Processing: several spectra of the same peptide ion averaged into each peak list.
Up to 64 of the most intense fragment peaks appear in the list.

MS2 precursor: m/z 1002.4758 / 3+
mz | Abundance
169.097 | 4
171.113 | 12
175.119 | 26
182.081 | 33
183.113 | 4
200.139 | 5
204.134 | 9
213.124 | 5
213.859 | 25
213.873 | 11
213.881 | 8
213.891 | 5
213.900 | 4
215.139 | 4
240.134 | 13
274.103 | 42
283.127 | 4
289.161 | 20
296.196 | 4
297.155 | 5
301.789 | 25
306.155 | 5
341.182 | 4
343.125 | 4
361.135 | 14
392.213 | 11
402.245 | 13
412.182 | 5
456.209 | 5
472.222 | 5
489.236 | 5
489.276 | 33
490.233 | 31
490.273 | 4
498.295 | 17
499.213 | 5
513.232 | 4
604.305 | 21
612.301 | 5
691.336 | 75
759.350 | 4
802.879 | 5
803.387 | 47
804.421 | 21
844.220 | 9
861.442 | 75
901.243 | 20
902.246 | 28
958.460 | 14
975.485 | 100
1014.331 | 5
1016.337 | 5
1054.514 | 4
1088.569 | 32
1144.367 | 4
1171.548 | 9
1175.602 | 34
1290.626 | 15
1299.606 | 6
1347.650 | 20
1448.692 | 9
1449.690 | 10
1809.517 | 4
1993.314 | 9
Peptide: T[Phospho]LES[Phospho]AGVKRIWGVTGDSLNGLSDSLNR 75%; alternatively TLES[Phospho]AGVKRIWGVT[Phospho]GDSLNGLSDSLNR 15%; alternatively T[Phospho]LESAGVKRIWGVT[Phospho]GDSLNGLSDSLNR 5%
These differ only in where the modification sits.
Protein match: Pyruvate dehydrogenase [ubiquinone] (poxB, P07003)
Position in protein: 12-38
Protein's organism: Escherichia coli
Explained peaks, taking the likeliest candidate:
ion	m/z
y1	175.119
y2	289.161
y3	402.245
y4	489.276
y5	604.305
y6	691.336
y7	804.421
y8	861.442
y9	975.485
y10	1088.569
y11	1175.602
y12	1290.626
y13	1347.650
y14	1448.692
y9-NH3	958.460
int. GL	171.113
int. TGD	274.103
int. TGDS	361.135
y4 iso1	490.273
y14 iso1	1449.690

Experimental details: organism=Escherichia coli. Fragmentation was done with HCD.